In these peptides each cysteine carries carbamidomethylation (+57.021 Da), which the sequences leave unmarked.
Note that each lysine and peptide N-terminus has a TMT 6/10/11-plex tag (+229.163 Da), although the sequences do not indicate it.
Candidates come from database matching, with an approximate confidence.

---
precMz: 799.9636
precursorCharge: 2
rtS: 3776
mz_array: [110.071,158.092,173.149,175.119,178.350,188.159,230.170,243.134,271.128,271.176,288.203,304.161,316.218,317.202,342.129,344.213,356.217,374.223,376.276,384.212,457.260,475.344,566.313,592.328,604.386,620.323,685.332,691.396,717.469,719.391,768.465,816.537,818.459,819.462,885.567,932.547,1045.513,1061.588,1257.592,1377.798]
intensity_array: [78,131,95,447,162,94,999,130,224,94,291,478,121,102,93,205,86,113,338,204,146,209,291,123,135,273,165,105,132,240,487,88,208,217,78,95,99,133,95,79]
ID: SGM[+15.9949]YVVIEVK
Certainty: 98%
Competing matches: none
Modifications: oxidation on M3; Formula: C67[13C]8H125N13[15N]2O20S; Calculated mass: 1597.9155 Da; Share of listed intensity explained: 41%; Cleavages seen: 7 of 9; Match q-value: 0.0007; Species: Homo sapiens; Precursor neutral mass: 1597.913 Da; Order not fixed by the main ion series: M3-V5
Marked peaks: 230.17 (intact tag); 376.28 (y1); 620.32 (b4-CH4SO); 719.39 (b5-CH4SO); 819.46 (b6-CH4SO M+1); 475.34 (y2); 818.46 (b6-CH4SO); 457.26 (b3-CH4SO); 604.39 (y3); 717.47 (y4); 374.22 (b2); 317.20 (b1); 816.54 (y5)

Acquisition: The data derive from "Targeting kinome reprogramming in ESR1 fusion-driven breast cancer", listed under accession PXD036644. The study covers Homo sapiens and Mus musculus. Cryo-pulverized tumors lysed in 8M urea, LysC/trypsin digested, TMT11 labelled, high-pH RP fractionated (96 to 25 fractions); Fe-NTA phosphopeptide enrichment; Easy-nLC 1200 with Orbitrap Fusion Lumos, HCD. Experimental condition: material: patient-derived xenograft tumor; clinical group: ER-positive breast cancer; fraction: 05. Protein digestion was performed with trypsin. Fragmentation = HCD.